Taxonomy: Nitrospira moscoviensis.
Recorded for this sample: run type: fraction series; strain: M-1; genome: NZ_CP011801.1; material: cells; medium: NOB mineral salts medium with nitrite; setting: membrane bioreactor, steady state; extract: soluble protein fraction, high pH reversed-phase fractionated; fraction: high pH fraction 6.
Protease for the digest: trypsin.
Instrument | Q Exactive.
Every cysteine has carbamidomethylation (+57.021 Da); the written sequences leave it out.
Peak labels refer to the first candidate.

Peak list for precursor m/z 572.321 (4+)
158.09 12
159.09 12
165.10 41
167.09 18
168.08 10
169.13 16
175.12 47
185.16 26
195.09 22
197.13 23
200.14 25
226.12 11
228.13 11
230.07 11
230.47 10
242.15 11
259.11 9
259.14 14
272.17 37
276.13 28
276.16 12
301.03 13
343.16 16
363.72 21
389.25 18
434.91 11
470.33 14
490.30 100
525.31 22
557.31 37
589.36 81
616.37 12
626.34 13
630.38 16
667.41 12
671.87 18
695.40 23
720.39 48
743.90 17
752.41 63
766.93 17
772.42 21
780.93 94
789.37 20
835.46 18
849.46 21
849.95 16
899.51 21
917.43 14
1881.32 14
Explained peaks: y1 +R at 175.12; y2 +T at 276.16; y3 +L at 389.25; y4 +T at 490.30; y5 +V at 589.36; y6++ +H at 363.72; b9++ at 525.31; b11++ +PL at 630.38; b13++ +ED at 752.41; b14++ +G at 780.93; b15++ +H at 849.46; y1-NH3 at 158.09; y2-NH3 at 259.14; b13-NH3++ at 743.90; b14-NH3++ at 772.42; internal-GH-CO at 167.09; internal-PV-CO at 169.13; internal-GH at 195.09; internal-PV at 197.13; internal-QP at 226.12
Candidate: RPVLEGLRQPLEDGHVTLTR
Confidence: fairly confident, 90%
Molecular formula: C99H168N32O30 | Calculated monoisotopic mass: 2285.2604 Da | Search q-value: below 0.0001 | Protein: AAA+ ATPase domain-containing protein (NITMOv2_2237, A0A0K2GCH9) | Residues: 311-330 | Precursor neutral mass: 2285.255 Da